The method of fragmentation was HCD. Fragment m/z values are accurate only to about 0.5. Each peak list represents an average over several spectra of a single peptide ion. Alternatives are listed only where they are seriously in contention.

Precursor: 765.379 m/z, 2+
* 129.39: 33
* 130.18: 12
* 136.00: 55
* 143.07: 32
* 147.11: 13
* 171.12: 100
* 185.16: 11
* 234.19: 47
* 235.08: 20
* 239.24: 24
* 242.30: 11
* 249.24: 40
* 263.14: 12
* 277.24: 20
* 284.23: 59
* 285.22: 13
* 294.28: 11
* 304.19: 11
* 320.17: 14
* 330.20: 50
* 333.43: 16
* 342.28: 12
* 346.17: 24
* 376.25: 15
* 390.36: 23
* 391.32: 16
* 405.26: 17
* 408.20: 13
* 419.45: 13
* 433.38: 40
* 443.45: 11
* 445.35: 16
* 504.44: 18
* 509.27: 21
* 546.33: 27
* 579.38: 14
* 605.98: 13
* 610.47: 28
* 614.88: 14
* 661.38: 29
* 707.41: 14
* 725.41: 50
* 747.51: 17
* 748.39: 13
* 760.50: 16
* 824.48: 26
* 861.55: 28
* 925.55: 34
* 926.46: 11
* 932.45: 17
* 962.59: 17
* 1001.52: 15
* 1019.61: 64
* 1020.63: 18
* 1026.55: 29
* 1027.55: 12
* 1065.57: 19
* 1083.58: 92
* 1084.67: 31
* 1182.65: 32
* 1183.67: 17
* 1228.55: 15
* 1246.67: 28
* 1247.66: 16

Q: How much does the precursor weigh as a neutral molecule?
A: By the relation M = (m/z − 1.00728) × 2, M is 1528.743 Da.

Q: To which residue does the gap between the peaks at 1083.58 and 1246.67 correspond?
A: The spacing of 163.09 matches tyrosine (Y), whose residue mass is 163.06.

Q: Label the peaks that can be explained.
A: {"147.11": "y1", "294.28": "y2", "408.20": "y3", "509.27": "y4", "610.47": "y5", "725.41": "y6", "824.48": "y7", "925.55": "y8", "1026.55": "y9", "1083.58": "y10", "1246.67": "y11", "171.12": "b2", "284.23": "b3", "504.44": "b5", "277.24": "y2-NH3", "390.36": "y3-H2O", "707.41": "y6-H2O", "1065.57": "y10-H2O", "143.07": "a2", "419.45": "a4", "136.00": "imm Y", "926.46": "y8 isotope", "1027.55": "y9 isotope", "1084.67": "y10 isotope", "1247.66": "y11 isotope"}

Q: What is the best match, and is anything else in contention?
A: VALYGTTVDTTNM[Oxidation]K
Confidence: very strong, 99%
Competing matches: none found

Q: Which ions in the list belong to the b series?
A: b2, b3 and b5.

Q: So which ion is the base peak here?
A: The ion b2 gives the peak at m/z 171.12; it corresponds to the first 2 residues (VA), charge 1+.